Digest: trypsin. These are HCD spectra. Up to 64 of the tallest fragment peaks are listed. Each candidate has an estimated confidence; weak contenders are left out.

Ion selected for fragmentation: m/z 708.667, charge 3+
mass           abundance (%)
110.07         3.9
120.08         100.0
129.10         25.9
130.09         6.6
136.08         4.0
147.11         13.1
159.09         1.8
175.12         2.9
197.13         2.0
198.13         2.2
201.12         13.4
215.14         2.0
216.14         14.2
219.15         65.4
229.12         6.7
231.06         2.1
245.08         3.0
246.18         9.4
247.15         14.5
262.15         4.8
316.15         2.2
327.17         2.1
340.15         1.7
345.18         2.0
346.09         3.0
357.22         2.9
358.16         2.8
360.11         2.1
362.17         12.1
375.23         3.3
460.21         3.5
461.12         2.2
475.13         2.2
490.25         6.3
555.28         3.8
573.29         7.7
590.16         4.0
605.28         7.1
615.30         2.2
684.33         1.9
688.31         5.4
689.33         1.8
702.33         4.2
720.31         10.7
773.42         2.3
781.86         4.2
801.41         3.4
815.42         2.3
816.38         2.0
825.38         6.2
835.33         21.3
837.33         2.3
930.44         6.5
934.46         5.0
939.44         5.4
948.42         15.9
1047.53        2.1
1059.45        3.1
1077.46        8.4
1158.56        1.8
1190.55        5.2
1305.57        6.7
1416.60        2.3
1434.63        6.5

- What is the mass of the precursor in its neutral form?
  It comes to 2122.979 Da, via (m/z − 1.00728) × 3.

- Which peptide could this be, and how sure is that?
  #1 FVDISKEDLELDDDDEVK | 0.99

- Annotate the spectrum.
  120.08 [immonium F], 129.10 [y1-H2O], 130.09 [y1-NH3], 147.11 [y1], 198.13 [int SK-H2O], 201.12 [int IS], 216.14 [int SK], 219.15 [a2], 229.12 [int DI], 231.06 [int DD], 245.08 [int ED], 246.18 [y2], 247.15 [b2], 316.15 [int DIS], 327.17 [int SKE-H2O], 340.15 [int EDL-H2O], 345.18 [int SKE], 346.09 [int DDD], 357.22 [y3-H2O], 358.16 [int EDL], 360.11 [int DDE], 362.17 [b3], 375.23 [y3], 460.21 [int SKED], 461.12 [int DDDD], 475.13 [int DDDE], 490.25 [y4], 605.28 [y5], 720.31 [y6], 781.86 [y13(2+)], 825.38 [y14(2+)], 835.33 [y7], 934.46 [b8], 939.44 [y16(2+)], 948.42 [y8], 1059.45 [y9-H2O], 1077.46 [y9], 1190.55 [y10], 1305.57 [y11], 1416.60 [y12-H2O], 1434.63 [y12]

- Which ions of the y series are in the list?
  y1, y2, y3, y4, y5, y6, y7, y8, y9, y10, y11, y12, y13, y14 and y16.

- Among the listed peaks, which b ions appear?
  b2, b3 and b8.